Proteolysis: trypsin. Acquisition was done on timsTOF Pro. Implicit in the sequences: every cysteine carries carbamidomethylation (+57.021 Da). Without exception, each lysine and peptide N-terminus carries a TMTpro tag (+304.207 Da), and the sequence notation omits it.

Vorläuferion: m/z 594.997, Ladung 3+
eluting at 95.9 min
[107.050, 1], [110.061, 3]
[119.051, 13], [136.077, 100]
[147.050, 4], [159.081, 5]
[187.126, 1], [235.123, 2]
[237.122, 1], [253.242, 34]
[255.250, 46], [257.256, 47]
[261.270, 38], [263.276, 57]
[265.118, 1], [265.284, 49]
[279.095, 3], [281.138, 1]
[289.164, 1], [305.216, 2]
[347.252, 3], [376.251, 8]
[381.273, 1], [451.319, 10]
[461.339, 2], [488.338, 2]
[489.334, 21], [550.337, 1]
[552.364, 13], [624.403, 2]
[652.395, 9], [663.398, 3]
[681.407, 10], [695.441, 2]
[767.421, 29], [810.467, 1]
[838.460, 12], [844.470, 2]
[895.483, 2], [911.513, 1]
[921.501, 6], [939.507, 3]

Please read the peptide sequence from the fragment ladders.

The 3+ precursor ion, m/z 594.997, has neutral mass 1781.969 Da.

y ladder as read from the C-terminus, with water plus a proton (19.018) as the base:
y1 451.319: +432.301 = K(+304.21)
y2 552.364: +101.045 = T
y3 681.407: +129.043 = E
y4 844.470: +163.063 = Y
From the final y ion to the whole peptide (MH+): 938.51 = an unassigned stretch

b series, read from the N-terminus, beginning at a proton (1.007):
b1 376.251: +375.244 = A with the terminal +304.21
b2 489.334: +113.083 = L/I
b3 652.395: +163.061 = Y
b4 767.421: +115.026 = D
b5 838.460: +71.039 = A
b6 939.507: +101.047 = T

ALYDATYETK, calculated mass 1781.970 Da, is the peptide that was matched. Caveat: nothing in these steps tells L from I.

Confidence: very strong, 99%
Interpreted peaks:
m/z 136.077: Imm-Y
m/z 767.421: b4
m/z 489.334: b2
m/z 552.364: y2
m/z 838.460: b5
m/z 451.319: y1
m/z 681.407: y3
m/z 652.395: b3
m/z 376.251: b1
m/z 921.501: b6-H2O
m/z 279.095: int(YD)
m/z 939.507: b6
m/z 663.398: y3-H2O
m/z 305.216: tag ion
m/z 461.339: a2
m/z 844.470: y4
m/z 624.403: a3
m/z 911.513: a6
m/z 265.118: int(TY)
m/z 237.122: int(TY-CO)
m/z 810.467: a5